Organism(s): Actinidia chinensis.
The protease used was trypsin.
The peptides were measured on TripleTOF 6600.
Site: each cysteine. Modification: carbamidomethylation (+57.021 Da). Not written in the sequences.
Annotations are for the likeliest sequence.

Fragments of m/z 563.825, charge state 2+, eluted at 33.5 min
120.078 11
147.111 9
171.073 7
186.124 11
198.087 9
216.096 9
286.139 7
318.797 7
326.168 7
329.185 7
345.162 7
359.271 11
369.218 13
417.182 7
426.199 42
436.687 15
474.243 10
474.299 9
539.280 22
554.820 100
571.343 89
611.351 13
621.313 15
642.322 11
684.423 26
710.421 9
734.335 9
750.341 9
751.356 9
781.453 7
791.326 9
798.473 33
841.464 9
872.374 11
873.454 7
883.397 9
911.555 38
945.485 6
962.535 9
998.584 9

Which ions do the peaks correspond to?
147.111 is y1 +K, 359.271 is y3 +LV, 474.299 is y4 +D, 571.343 is y5 +P, 684.423 is y6 +L, 798.473 is y7 +N, 911.555 is y8 +L, 998.584 is y9 +S, 216.096 is b2 +QS, 329.185 is b3 +L, 781.453 is y7-NH3, 198.087 is b2-H2O, 426.199 is b4-NH3, 539.280 is b5-NH3, 751.356 is b7-NH3, 962.535 is b9-H2O, 554.820 is precursor-H2O 2+, 326.168 is int. LPD

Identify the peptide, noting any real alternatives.
QSLNLPDLVK 0.99

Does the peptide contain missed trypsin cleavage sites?
Missed sites: 0.

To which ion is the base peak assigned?
Ion precursor-H2O 2+ is the peak at m/z 554.820: the whole peptide after loss of water.

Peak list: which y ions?
y1, y3, y4, y5, y6, y7, y8 and y9.

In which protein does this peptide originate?
Putative GPI-anchored protein (CEY00_Acc09482, A0A2R6RBI5), residues 43 to 52.